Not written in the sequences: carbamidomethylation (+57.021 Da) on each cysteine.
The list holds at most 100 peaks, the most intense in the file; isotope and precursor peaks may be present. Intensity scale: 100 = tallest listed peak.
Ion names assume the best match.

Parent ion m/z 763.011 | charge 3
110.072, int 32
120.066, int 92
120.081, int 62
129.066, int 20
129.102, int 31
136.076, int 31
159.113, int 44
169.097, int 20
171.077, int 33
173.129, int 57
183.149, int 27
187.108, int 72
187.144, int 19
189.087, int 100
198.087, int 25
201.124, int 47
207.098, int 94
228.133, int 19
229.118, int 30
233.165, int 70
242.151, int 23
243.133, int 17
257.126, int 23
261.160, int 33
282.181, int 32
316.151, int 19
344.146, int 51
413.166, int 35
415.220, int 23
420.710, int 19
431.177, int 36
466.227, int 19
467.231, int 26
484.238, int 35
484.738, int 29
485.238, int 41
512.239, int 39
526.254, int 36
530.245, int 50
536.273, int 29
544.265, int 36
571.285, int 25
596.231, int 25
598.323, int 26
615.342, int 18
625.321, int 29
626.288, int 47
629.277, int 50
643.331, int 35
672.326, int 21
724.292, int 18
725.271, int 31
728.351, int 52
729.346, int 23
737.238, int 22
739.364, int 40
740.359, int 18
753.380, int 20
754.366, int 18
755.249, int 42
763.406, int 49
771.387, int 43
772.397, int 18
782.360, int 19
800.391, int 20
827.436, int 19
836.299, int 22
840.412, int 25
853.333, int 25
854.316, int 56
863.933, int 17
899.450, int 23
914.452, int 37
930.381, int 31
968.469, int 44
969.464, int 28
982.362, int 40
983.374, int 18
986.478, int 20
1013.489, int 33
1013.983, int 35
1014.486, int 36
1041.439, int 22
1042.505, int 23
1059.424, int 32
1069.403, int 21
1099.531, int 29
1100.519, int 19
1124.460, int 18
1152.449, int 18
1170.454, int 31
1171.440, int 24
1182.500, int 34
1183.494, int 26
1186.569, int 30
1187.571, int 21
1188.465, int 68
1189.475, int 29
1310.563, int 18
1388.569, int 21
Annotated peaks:
120.07 y1
207.10 y2
571.29 y5
930.38 y8
1059.42 y9
1188.47 y10
1388.57 y12
187.11 b2
415.22 b4
530.25 b5
643.33 b6
771.39 b7
899.45 b8
986.48 b9
189.09 y2-H2O
1170.45 y10-H2O
1171.44 y10-NH3
169.10 b2-H2O
282.18 b3-H2O
512.24 b5-H2O
625.32 b6-H2O
753.38 b7-H2O
754.37 b7-NH3
968.47 b9-H2O
159.11 a2
316.15 int SLD
344.15 int LDD
431.18 int SLDD
485.24 int DLQQ
110.07 immonium H
772.40 b7 M+1
969.46 b9-H2O M+1
1189.48 y10 M+1
Ranking:
* VSLDDLQQSIEEDEDHVQST [0.99]
Monoisotopic mass: 2286.0135 Da; Protein match: Elongation factor 1-beta (EFB1, P32471); Protein's organism: Saccharomyces cerevisiae; Precursor neutral mass: 2286.011 Da; Specificity: one end was not made by the enzyme; Order not fixed by the main ion series: V1-S2, L3-D4, D13-D15, H16-Q18

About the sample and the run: Species of origin: Saccharomyces cerevisiae. Sample conditions: material: affinity-purified protein complexes from cell lysate; medium: YPD rich medium; time: grown to OD600 1.0; extract: anti-FLAG or IgG bead affinity purification, on-bead trypsin digest. The protease used was trypsin. Which instrument and fragmentation? Q Exactive HF and HCD.